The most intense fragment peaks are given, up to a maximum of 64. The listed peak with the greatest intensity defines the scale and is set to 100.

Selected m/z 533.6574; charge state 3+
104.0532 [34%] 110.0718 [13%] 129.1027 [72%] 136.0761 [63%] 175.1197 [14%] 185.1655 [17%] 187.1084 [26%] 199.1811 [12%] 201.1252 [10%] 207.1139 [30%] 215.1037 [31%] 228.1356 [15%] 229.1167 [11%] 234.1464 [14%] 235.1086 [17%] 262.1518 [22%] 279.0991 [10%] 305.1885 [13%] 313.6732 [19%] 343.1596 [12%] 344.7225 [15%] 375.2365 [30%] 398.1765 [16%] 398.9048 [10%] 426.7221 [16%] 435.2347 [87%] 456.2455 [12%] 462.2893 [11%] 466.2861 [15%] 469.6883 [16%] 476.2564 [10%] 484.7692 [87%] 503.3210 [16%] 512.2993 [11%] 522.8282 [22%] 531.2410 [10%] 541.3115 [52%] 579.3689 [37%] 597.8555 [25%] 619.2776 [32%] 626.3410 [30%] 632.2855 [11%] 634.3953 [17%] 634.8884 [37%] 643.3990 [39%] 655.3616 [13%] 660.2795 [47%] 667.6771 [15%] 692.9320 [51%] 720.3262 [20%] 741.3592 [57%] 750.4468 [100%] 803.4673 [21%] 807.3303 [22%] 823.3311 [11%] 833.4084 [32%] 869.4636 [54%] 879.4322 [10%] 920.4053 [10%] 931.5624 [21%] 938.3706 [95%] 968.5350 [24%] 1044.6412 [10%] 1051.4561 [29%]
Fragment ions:
234.1464	y2 +SK
503.3210	y5 +VVA
344.7225	y7(2+) +GK
803.4673	y8 +D
931.5624	y9 +K
466.2861	y9(2+)
1044.6412	y10 +L
522.8282	y10(2+)
579.3689	y11(2+) +L
643.3990	y12(2+) +Q
692.9320	y13(2+) +V
462.2893	y13(3+)
750.4468	y14(2+) +D
215.1037	b2 +VD
129.1027	y1-H2O
634.3953	y12-H2O(2+)
634.8884	y12-NH3(2+)
187.1084	a2
456.2455	internal DVQL
Candidate: VDVQLLKDGKVVASK (99%)
Elemental formula: C71H127N19O22; Theoretical neutral mass: 1597.9403 Da; Precursor mass error: +6.3 ppm; Share of listed intensity explained: 32%; Cleavages seen: 10 of 14; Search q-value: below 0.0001; From protein: S-layer protein (slp, Q6M088); Protein's organism: Methanococcus maripaludis; Precursor neutral mass: 1597.950 Da
Looks chimeric with: MNREEYDLLVKDNHISR/4 at m/z 533.77, with y1 175.1197, y2 262.1518, y3 375.2365, y4 512.2993, b4 531.2410, y5 626.3410, b5 660.2795, y7 869.4636, b7 938.3706, y8 968.5350, b8 1051.4561

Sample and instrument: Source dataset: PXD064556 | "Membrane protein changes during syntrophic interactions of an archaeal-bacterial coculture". Species listed for the study: Nitratidesulfovibrio vulgaris str. Hildenborough and Methanococcus maripaludis S2. Conditions of this sample: material: whole cells; medium: CCMA medium, anaerobic, 37 °C; time: stationary phase. Cleavage enzyme: trypsin. The peptide ions were fragmented by HCD; the mass spectrometer was Orbitrap Exploris 480.